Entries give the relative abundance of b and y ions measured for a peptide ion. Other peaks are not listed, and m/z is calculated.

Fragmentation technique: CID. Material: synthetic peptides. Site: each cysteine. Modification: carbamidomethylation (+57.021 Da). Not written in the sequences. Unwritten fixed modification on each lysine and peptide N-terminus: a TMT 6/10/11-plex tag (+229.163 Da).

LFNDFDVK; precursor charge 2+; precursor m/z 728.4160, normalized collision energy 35
343.254 [14] "b_1"
376.276 [17] "y_1"
475.344 [92] "y_2"
490.323 [9] "b_2"
590.371 [7] "y_3"
604.366 [7] "b_3"
719.393 [60] "b_4"
737.440 [36] "y_4"
852.466 [7] "y_5"
866.461 [5] "b_5"
966.509 [13] "y_6"
981.488 [100] "b_6"
1080.556 [12] "b_7"
1113.578 [26] "y_7"

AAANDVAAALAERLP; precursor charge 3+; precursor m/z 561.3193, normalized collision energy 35
229.155 [1] "y_2"
385.256 [2] "y_3"
514.298 [6] "y_4"
585.336 [13] "y_5"
698.420 [2] "y_6"
727.402 [20] "b_13²⁺"
783.944 [100] "b_14²⁺"

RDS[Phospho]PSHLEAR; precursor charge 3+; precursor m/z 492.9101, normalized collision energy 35
175.119 [15] "y_1"
188.103 [2] "y_3²⁺"
193.639 [4] "b_1²⁺"
246.156 [61] "y_2"
251.153 [26] "b_2²⁺"
313.174 [13] "y_5²⁺"
334.652 [18] "b_3²⁺"
356.690 [9] "y_6²⁺"
375.199 [12] "y_3"
383.178 [5] "b_4²⁺"
386.271 [9] "b_1"
405.217 [48] "y_7²⁺"
426.694 [16] "b_5²⁺"
488.283 [2] "y_4"
495.224 [1] "b_6²⁺"
501.298 [11] "b_2"
546.229 [5] "y_9²⁺"
551.766 [9] "b_7²⁺"
616.287 [100] "b_8²⁺"
625.342 [24] "y_5"
651.806 [18] "b_9²⁺"
668.297 [3] "b_3"
712.374 [3] "y_6"
765.349 [1] "b_4"
809.426 [27] "y_7"
976.425 [4] "y_8"